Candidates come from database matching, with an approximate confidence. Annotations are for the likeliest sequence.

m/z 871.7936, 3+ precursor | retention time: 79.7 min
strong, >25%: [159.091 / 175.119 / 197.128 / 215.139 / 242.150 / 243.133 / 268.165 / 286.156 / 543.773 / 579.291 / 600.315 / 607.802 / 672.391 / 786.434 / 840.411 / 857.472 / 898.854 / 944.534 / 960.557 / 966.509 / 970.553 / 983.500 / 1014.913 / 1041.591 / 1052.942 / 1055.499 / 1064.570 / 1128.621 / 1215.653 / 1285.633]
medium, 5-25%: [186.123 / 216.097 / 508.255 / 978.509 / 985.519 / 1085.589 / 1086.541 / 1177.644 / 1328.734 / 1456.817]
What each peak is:
| m/z | ion |
|---|---|
| 672.391 | y6+ |
| 786.434 | y7+ +N |
| 857.472 | y8+ +A |
| 970.553 | y9+ +I |
| 1041.591 | y10+ +A |
| 1128.621 | y11+ +S |
| 1215.653 | y12+ +S |
| 1328.734 | y13+ +I |
| 1456.817 | y15+ +GA |
| 286.156 | b2+ +VW |
| 600.315 | b5+ +SNI |
| 1086.541 | b10+ |
| 1285.633 | b13+ +AGA |
| 242.150 | GAI internal |
| 159.091 | imm(W) |
Ranking:
1. VWSNILC(+57.02)AAAAGAISSAIANPTDVLK, 0.90
PTMs: carbamidomethylation on C7 | Chemical formula: C115H189N31O36S | Explained intensity: 48% | Bonds covered: 12 of 25 | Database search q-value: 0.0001 | Source protein: Mitochondrial uncoupling protein Bmcp (Bmcp, Q7K566) | Species: Drosophila melanogaster | Precursor neutral mass: 2612.359 Da

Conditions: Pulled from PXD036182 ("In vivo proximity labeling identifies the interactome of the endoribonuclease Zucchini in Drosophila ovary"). The sample derives from Drosophila melanogaster. The sample was digested using trypsin. Instrument: Orbitrap Eclipse; fragmentation: HCD.